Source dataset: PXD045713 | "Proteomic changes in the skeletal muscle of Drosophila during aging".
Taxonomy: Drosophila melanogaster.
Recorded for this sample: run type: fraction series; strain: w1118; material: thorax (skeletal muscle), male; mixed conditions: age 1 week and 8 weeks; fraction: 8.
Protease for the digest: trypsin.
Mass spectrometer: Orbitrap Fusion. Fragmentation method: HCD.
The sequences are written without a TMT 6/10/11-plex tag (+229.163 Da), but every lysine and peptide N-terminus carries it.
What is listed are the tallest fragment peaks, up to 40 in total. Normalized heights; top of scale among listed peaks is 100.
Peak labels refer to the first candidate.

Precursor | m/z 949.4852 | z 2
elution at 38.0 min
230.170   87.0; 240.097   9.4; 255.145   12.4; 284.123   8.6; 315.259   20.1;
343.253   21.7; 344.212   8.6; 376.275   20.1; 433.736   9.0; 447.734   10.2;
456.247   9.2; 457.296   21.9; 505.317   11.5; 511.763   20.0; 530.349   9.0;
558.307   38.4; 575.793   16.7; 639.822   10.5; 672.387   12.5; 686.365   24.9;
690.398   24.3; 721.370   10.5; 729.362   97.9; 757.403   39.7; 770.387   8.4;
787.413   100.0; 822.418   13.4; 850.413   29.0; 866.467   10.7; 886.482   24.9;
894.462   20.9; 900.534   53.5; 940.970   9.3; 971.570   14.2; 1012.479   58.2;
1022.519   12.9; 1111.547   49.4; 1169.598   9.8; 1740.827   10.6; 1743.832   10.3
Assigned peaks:
729.362,y9
1012.479,y12 +PAD
1111.547,y13 +V
343.253,b1 +L
457.296,b2 +N
672.387,b4 +TN
787.413,b5 +D
886.482,b6 +V
1169.598,b9 +PAD
255.145,y2-NH3
770.387,b5-NH3
315.259,a1
530.349,a3
940.970,precursor-NH3++
284.123,internal PAD
230.170,cleaved tag
Matches:
1. LNTNDVPADAGASGGGPR, 0.90
PTMs: only the fixed ones
Molecular formula: C75[13C]4H129N24[15N]O29
Error: +3.5 ppm
Share of listed intensity explained: 56%
Source protein: Dosage compensation regulator mle (mle, P24785)
Location: 74-91
Observed mass: 1896.956 Da